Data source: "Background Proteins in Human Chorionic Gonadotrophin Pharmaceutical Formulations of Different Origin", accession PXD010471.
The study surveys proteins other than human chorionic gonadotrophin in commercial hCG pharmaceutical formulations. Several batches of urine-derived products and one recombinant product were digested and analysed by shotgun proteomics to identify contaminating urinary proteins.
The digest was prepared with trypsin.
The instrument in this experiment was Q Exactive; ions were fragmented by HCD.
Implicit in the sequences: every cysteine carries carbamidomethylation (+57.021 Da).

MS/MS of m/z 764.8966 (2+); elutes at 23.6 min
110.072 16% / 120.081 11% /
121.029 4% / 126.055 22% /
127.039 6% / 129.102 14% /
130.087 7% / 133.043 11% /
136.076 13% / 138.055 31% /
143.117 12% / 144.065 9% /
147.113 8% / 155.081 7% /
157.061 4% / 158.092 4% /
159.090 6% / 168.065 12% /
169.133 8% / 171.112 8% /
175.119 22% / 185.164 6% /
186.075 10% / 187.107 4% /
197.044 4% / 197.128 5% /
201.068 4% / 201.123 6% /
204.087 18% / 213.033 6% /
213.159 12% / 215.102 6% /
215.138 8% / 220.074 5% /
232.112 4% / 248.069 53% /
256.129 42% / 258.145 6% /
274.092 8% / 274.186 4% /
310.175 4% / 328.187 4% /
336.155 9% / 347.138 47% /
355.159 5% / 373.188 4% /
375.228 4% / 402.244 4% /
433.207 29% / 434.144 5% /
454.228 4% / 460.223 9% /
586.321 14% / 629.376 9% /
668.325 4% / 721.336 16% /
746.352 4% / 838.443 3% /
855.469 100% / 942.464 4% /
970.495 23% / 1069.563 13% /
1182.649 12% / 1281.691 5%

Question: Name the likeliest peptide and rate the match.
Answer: SCVLVDPEQVVQR
Probability correct: 0.99

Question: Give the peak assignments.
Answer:
mz,ion
133.043,immonium C(cam)
158.092,y1-NH3
175.119,y1
220.074,a2
248.069,b2
328.187,int(LVD)
347.138,b3
355.159,int(PEQ)
373.188,int(CVL)
402.244,y3
454.228,int(PEQV)
460.223,b4
629.376,y5
838.443,y7-NH3
855.469,y7
970.495,y8
1069.563,y9
1182.649,y10

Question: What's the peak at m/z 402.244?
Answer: The peak at m/z 402.244 is assigned to y3, which represents the last 3 residues (VQR), charge 1+.

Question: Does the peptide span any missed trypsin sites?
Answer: None were missed.